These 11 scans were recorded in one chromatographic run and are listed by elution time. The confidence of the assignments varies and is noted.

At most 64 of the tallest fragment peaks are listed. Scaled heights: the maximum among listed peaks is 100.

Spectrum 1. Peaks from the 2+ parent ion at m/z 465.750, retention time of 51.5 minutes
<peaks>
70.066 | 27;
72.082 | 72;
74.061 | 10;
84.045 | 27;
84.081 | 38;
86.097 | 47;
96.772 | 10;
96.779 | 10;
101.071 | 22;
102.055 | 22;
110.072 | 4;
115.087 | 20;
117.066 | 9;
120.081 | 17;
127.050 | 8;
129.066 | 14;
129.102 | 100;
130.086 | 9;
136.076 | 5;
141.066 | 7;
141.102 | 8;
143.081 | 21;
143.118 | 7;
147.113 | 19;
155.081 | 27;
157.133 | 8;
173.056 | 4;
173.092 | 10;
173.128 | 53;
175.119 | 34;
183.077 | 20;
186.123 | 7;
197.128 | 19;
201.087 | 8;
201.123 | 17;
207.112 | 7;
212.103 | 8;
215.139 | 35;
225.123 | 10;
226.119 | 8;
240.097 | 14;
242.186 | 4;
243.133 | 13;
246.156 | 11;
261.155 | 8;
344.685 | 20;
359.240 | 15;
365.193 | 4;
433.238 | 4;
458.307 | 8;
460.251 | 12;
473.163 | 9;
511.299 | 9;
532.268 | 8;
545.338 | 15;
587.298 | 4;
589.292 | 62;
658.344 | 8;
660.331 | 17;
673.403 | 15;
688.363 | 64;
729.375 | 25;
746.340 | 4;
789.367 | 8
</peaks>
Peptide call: ELVGNEAAK
Conf.: 30%
Other candidates: TVAAFQHR at M+1 (30%)
The fragments do not clearly separate these candidates.
Explained peaks, assuming the first: 72.08 imm V, 84.05 imm E-H2O, 84.08 imm K-NH3, 86.10 imm L/I, 102.06 a1+, 129.10 y1-H2O+, 130.09 y1-NH3+, 147.11 y1+, 201.12 y2-NH3+, 215.14 a2+, 225.12 b2-H2O+, 243.13 b2+, 344.69 y7++, 532.27 y5+, 589.29 y6+, 688.36 y7+

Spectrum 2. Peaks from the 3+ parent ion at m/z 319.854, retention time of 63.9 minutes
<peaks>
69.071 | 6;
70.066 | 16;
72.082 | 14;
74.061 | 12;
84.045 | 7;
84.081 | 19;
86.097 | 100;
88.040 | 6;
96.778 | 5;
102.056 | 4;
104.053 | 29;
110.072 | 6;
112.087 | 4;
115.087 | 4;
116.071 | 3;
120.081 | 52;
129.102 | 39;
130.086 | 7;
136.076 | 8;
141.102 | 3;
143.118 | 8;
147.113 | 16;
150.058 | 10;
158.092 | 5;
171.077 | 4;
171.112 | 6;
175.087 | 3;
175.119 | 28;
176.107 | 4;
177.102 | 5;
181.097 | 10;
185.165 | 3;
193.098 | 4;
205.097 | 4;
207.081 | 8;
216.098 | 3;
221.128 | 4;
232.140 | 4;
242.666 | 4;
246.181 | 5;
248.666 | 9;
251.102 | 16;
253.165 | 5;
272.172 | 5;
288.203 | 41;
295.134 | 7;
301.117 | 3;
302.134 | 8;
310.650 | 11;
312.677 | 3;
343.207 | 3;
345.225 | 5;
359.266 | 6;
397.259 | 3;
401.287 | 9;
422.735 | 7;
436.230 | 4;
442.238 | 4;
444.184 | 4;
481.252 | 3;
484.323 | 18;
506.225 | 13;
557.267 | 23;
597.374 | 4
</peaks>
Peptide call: (+57.02)-LDRDILR
Conf.: 30%
Other candidates: LD(+57.02)RDILR (20%); LDRD(+57.02)ILR (5%)
Positional isomers that this scan does not fully resolve.
Explained peaks, assuming the first: 86.10 imm L/I, 88.04 imm D, 112.09 imm R-NH3, 143.12 a1+, 158.09 y1-NH3+, 171.11 b1+, 175.12 y1+, 288.20 y2+, 401.29 y3+, 442.24 b3+, 557.27 b4+

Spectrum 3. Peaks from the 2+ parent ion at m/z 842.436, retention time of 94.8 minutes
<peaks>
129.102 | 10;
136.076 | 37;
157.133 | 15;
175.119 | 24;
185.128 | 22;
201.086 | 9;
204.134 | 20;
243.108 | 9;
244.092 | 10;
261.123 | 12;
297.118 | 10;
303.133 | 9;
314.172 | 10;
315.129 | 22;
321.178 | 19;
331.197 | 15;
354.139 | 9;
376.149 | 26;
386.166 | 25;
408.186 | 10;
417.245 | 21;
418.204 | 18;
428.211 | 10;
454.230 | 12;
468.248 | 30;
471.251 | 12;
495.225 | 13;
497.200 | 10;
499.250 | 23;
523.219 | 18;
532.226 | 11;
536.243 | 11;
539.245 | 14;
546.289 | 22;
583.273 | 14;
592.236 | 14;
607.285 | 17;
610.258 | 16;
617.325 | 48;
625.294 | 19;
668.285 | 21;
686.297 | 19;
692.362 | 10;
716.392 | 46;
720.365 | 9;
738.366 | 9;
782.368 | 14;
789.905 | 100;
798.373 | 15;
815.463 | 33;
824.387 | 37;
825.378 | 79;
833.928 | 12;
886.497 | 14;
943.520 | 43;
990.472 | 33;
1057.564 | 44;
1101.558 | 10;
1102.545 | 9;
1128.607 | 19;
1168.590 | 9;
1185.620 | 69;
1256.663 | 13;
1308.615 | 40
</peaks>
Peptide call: unknown

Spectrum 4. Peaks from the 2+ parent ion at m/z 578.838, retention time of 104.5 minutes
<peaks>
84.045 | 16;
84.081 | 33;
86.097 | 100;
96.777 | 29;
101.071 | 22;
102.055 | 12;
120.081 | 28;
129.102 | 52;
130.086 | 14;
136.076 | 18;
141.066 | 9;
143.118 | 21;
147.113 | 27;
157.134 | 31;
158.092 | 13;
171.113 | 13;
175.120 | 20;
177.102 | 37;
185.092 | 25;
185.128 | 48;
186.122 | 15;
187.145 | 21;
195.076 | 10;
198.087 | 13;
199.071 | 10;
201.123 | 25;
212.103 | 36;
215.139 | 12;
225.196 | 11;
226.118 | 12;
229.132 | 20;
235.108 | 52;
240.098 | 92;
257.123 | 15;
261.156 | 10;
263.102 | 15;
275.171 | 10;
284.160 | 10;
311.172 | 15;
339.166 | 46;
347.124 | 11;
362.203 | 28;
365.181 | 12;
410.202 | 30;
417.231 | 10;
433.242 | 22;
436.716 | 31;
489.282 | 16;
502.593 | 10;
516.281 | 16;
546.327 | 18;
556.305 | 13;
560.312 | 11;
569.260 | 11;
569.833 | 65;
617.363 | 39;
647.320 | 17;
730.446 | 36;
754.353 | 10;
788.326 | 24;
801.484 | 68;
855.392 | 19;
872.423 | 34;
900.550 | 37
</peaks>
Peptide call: (+57.02)-QAVALAIASQK
Conf.: 35%
Explained peaks: 84.05 imm Q-NH3, 84.08 imm K-NH3, 86.10 imm L/I, 101.07 imm Q, 129.10 y1-H2O+, 130.09 y1-NH3+, 143.12 internal-AV-CO, 147.11 y1+, 157.13 internal-AL-CO, 158.09 a1+, 171.11 internal-AV, 185.13 internal-AL, 229.13 a2+, 240.10 b2-NH3+, 257.12 b2+, 275.17 y2+, 339.17 b3-NH3+, 362.20 y3+, 410.20 b4-NH3+, 433.24 y4+, 546.33 y5+, 569.83 parent-H2O++, 617.36 y6+, 730.45 y7+, 801.48 y8+, 900.55 y9+

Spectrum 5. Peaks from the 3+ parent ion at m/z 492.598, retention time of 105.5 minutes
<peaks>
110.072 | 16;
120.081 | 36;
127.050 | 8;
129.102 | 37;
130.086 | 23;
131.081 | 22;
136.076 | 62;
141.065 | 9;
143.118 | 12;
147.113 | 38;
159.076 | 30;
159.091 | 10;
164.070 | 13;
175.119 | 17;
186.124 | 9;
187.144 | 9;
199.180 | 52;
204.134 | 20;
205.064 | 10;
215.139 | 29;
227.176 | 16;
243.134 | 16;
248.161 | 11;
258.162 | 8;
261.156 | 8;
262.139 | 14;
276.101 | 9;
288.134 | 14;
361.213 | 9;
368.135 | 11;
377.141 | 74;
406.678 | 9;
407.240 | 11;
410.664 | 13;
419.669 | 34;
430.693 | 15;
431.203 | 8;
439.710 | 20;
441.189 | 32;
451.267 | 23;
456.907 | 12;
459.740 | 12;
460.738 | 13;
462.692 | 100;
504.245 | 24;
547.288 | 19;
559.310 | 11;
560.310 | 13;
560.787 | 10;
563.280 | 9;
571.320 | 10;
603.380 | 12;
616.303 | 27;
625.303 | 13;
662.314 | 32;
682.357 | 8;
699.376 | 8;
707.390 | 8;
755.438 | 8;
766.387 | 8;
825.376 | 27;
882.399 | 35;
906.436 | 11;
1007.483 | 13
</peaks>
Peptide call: LLELTC(+57.02)EK(+57.02)VEGK
Conf.: 30%
Other candidates: LLELTC(+57.02)E(+57.02)KVEGK (20%); LLELTC(+57.02)EKVE(+57.02)GK (20%)
Positional isomers that this scan does not fully resolve.
Explained peaks, assuming the first: 129.10 y1-H2O+, 130.09 y1-NH3+, 147.11 y1+, 186.12 y2-H2O+, 199.18 a2+, 204.13 y2+, 227.18 b2+, 504.25 y8++, 560.79 y9++, 616.30 y10-H2O++, 625.30 y10++, 906.44 y7+, 1007.48 y8+

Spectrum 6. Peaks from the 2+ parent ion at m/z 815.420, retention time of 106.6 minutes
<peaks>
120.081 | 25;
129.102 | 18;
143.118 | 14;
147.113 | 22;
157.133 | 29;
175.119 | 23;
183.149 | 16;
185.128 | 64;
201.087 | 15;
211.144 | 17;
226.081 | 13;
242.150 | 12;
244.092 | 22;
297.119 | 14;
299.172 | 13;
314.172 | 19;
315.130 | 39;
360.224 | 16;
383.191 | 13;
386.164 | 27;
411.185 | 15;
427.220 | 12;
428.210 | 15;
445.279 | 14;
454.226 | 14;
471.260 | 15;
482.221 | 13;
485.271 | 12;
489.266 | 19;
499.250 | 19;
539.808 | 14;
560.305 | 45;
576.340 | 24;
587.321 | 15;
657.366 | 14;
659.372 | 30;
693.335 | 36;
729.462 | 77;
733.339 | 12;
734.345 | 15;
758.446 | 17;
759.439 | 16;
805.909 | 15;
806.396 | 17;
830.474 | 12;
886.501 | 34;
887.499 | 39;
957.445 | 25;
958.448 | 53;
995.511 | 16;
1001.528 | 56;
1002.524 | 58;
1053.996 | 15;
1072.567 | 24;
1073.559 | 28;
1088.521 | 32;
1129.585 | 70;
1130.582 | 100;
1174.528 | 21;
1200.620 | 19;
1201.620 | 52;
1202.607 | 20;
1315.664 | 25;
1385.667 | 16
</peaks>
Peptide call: LAEIAQRNNESVER at M+1
Conf.: 30%
Explained peaks: 157.13 a2+, 175.12 y1+, 185.13 b2+, 314.17 b3+, 733.34 y6+, 734.35 y6+ M+1, 805.91 parent-H2O++, 806.40 parent-NH3++, 1202.61 y10+, 1315.66 y11+

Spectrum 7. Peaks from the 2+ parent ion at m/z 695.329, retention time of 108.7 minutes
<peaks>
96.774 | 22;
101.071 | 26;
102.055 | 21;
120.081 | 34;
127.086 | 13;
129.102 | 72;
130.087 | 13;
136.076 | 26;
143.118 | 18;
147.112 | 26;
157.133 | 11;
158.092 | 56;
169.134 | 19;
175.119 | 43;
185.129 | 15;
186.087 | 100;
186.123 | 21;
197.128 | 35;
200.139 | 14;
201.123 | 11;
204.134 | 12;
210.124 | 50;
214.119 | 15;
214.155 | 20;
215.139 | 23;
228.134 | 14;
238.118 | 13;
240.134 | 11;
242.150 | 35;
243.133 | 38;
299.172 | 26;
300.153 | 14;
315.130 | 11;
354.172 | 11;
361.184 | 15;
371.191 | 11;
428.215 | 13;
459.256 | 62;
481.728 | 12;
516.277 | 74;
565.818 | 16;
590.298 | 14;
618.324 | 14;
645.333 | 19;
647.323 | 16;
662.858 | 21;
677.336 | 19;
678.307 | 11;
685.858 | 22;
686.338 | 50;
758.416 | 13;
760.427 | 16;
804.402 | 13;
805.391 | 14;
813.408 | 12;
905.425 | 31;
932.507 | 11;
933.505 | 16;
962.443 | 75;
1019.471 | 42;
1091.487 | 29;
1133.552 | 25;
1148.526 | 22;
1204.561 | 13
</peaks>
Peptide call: (+57.02)-GALEGPSMMPGGTK
Conf.: 35%
Explained peaks: 102.06 imm E, 129.10 y1-H2O+, 130.09 y1-NH3+, 147.11 y1+, 158.09 a2+, 186.09 b2+, 299.17 b3+, 300.15 internal-LEG, 371.19 internal-ALEG, 428.22 b4+, 459.26 y5+, 481.73 y10++, 590.30 y6+, 905.43 y9+, 962.44 y10+, 1091.49 y11+, 1204.56 y12+

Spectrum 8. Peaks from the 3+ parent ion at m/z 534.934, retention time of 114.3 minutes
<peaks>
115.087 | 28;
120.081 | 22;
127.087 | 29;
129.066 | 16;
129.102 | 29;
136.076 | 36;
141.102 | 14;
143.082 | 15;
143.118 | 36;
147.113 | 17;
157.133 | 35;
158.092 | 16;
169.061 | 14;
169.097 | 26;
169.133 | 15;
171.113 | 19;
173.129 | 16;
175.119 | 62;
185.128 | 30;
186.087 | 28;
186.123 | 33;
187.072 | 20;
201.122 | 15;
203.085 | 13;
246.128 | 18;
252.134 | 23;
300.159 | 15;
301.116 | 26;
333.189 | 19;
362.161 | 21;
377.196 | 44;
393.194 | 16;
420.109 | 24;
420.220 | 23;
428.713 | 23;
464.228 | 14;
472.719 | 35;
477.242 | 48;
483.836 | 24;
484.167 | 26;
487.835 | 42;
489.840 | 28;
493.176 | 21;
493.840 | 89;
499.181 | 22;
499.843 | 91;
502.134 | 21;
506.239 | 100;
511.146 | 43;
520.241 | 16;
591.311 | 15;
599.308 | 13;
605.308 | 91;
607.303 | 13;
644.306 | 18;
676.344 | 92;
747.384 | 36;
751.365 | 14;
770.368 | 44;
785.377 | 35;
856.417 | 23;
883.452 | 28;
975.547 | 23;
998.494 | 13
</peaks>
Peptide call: GLK(+57.02)NEADAAAVEAMR
Conf.: 35%
Other candidates: GLKNE(+57.02)ADAAAVEAMR (25%); (+57.02)-GLKNEADAAAVEAMR (10%)
Positional isomers that this scan does not fully resolve.
Explained peaks, assuming the first: 143.12 a2+, 158.09 y1-NH3+, 171.11 b2+, 175.12 y1+, 300.16 b5++, 377.20 y3+, 393.19 b7++, 428.71 b8++, 464.23 b9++, 506.24 y4+, 599.31 b5+, 605.31 y5+, 676.34 y6+, 747.38 y7+, 785.38 b7+, 856.42 b8+, 998.49 b10+

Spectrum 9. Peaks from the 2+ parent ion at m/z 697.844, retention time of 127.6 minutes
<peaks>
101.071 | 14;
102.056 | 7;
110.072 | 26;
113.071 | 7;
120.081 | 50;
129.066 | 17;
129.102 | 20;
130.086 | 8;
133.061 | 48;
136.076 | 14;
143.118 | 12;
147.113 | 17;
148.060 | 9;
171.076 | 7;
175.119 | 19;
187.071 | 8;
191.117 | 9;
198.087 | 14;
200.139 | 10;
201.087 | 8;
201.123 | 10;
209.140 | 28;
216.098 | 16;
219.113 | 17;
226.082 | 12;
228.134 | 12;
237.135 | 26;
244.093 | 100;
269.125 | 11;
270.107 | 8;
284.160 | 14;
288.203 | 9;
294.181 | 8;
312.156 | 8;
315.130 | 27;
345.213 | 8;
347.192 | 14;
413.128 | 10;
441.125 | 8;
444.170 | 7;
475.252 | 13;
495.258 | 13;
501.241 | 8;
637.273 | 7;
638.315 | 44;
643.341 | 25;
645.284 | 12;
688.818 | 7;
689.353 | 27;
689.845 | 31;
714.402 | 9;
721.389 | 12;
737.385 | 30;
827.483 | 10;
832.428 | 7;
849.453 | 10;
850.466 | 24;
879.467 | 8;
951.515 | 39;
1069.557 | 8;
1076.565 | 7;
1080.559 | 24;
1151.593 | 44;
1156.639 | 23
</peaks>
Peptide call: N(+0.98)QAETLVYQAEK
Conf.: 80%
Other candidates: NQ(+0.98)AETLVYQAEK (20%)
Positional isomers that this scan does not fully resolve.
Explained peaks, assuming the first: 101.07 imm Q, 102.06 imm E, 129.10 y1-H2O+, 130.09 y1-NH3+, 136.08 imm Y, 147.11 y1+, 216.10 a2+, 226.08 b2-H2O+, 244.09 b2+, 315.13 b3+, 347.19 y3+, 444.17 b4+, 475.25 y4+, 638.32 y5+, 737.39 y6+, 850.47 y7+, 951.52 y8+, 1080.56 y9+, 1151.59 y10+

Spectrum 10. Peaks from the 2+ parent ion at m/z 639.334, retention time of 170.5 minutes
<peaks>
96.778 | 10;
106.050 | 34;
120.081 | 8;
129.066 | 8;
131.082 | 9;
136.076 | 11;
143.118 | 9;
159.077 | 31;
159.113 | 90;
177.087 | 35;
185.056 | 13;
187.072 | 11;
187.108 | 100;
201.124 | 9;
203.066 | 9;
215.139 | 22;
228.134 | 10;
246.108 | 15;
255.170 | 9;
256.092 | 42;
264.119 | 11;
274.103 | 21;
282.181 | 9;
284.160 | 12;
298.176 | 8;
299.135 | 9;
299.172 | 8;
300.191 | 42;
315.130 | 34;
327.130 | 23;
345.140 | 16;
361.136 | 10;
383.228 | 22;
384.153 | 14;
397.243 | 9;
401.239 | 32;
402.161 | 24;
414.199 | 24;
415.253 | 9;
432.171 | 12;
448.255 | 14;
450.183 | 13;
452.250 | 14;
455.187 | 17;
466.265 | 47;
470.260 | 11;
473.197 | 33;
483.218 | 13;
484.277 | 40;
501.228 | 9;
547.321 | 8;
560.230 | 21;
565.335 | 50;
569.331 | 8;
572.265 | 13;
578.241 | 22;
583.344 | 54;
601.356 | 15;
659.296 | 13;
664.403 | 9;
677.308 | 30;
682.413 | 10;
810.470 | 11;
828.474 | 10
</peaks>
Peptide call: SVITTVVGAADSAS
Conf.: 99%
Calculated mass: 1276.6511 Da; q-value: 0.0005
Explained peaks: 106.05 y1+, 129.07 internal-GA, 159.08 y2-H2O+, 159.11 a2+, 177.09 y2+, 185.06 internal-DS-H2O, 187.07 internal-AD, 187.11 b2+, 201.12 internal-TV, 203.07 internal-DS, 215.14 internal-IT, 228.13 internal-VGA, 246.11 y3-H2O+, 256.09 internal-ADS-H2O, 264.12 y3+, 274.10 internal-ADS, 282.18 b3-H2O+, 299.17 internal-VGAA, 300.19 b3+, 315.13 internal-GAAD, 345.14 internal-AADS, 361.14 y4-H2O+, 383.23 b4-H2O+, 401.24 b4+, 415.25 internal-VITT, 432.17 y5-H2O+, 450.18 y5+, 484.28 b5-H2O+, 560.23 y7-H2O+, 578.24 y7+, 583.34 b6-H2O+, 601.36 b6+, 659.30 y8-H2O+, 677.31 y8+, 682.41 b7-H2O+, 810.47 b9-H2O+, 828.47 b9+

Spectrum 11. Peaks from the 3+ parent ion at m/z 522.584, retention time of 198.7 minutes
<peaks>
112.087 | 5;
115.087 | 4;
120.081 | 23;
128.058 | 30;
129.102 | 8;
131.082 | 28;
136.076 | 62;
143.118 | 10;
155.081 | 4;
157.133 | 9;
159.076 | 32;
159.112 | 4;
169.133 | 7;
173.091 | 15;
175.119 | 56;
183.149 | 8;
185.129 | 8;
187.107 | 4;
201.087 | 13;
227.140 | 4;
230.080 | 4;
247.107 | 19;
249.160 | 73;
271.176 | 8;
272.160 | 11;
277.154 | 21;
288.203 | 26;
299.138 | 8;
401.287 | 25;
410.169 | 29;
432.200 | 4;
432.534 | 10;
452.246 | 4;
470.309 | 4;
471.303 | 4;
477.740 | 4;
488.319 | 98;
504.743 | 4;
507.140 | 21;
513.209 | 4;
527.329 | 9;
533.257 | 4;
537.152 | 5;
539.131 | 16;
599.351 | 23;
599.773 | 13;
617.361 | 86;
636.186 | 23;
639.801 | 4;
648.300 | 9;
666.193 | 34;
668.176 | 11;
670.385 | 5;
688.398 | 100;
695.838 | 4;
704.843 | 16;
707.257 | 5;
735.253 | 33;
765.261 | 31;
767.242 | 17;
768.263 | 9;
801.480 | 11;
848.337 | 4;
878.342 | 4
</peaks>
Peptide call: SALPDEVLAESLIR + an iron(III) ion in place of three protons (+52.911 Da) (site open)
Conf.: 90%
Explained peaks: 112.09 imm R-NH3, 131.08 a2+, 157.13 internal-AL-CO, 159.08 b2+, 173.09 internal-AE-CO, 175.12 y1+, 185.13 internal-AL, 201.09 internal-AE, 271.18 y2-NH3+, 272.16 b3+, 288.20 y2+, 401.29 y3+, 432.20 y11+++, 470.31 y4-H2O+, 488.32 y4+, 537.15 b5+, 599.35 y5-H2O+, 617.36 y5+, 666.19 b6+, 670.39 y6-H2O+, 688.40 y6+, 765.26 b7+, 801.48 y7+, 878.34 b8+

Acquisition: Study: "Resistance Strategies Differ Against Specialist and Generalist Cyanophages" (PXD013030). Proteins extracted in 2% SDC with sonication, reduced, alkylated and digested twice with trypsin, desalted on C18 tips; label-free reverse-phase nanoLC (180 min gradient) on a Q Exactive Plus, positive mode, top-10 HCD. Recorded for this sample: organism: Synechococcus; treatment: cyanophage infection. Peptides were produced with trypsin as the protease. The fragments were produced by HCD.